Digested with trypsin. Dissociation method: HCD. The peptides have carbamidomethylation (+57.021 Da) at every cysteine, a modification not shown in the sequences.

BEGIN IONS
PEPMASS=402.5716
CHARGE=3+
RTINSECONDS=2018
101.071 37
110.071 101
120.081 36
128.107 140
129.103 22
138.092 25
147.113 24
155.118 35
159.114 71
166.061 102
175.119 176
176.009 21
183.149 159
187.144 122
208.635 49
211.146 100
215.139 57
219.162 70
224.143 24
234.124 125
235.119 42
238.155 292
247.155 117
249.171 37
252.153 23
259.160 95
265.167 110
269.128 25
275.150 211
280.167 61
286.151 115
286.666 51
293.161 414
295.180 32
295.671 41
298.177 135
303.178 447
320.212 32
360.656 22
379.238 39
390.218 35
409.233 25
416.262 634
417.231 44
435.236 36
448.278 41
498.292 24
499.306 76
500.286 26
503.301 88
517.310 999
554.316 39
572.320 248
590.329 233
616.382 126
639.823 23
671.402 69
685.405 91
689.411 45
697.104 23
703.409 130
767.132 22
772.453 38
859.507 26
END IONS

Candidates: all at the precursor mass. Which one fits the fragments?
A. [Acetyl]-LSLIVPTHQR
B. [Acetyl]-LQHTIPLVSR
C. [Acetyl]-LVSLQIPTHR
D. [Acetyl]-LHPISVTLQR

Chosen: D ([Acetyl]-LHPISVTLQR).

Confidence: firm
Annotation: 101.071 imm(Q); 110.071 imm(H); 128.107 a1; 175.119 y1; 183.149 internal-PI-CO; 187.144 internal-TL-CO; 208.635 y3++; 211.146 internal-PI; 215.139 internal-TL; 235.119 internal-HP; 252.153 b4++; 259.160 y4++; 265.167 a2; 275.150 b2-H2O; 280.167 internal-PIS-H2O; 286.151 y2-NH3; 286.666 b5-H2O++; 293.161 b2; 295.671 b5++; 298.177 internal-PIS; 303.178 y2; 390.218 b3; 416.262 y3; 435.236 internal-HPIS; 448.278 y8-H2O++; 498.292 internal-PISVT; 499.306 y4-H2O; 500.286 y4-NH3; 503.301 b4; 517.310 y4; 572.320 b5-H2O; 590.329 b5; 616.382 y5; 685.405 y6-H2O; 689.411 b6; 703.409 y6